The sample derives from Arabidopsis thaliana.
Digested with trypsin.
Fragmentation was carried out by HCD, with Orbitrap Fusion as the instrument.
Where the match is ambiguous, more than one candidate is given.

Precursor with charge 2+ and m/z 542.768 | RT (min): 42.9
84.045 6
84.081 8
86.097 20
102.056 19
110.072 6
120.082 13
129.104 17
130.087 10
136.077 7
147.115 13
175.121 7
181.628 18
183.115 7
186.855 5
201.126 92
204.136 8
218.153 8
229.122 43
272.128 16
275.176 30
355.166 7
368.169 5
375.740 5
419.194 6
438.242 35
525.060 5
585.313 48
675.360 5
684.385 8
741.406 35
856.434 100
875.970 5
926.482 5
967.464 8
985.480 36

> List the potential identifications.
VEDGVFYGAK 99%

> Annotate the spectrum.
imm. E-H2O = 84.045, imm. K-NH3 = 84.081, imm. E = 102.056, imm. F = 120.082, y1-H2O = 129.104, y1-NH3 = 130.087, imm. Y = 136.077, y1 = 147.115, a2 = 201.126, y2 = 218.153, b2 = 229.122, int(DGV) = 272.128, y3 = 275.176, int(FYG) = 368.169, y4 = 438.242, y5 = 585.313, y6 = 684.385, y7 = 741.406, y8 = 856.434, y9-H2O = 967.464, y9 = 985.480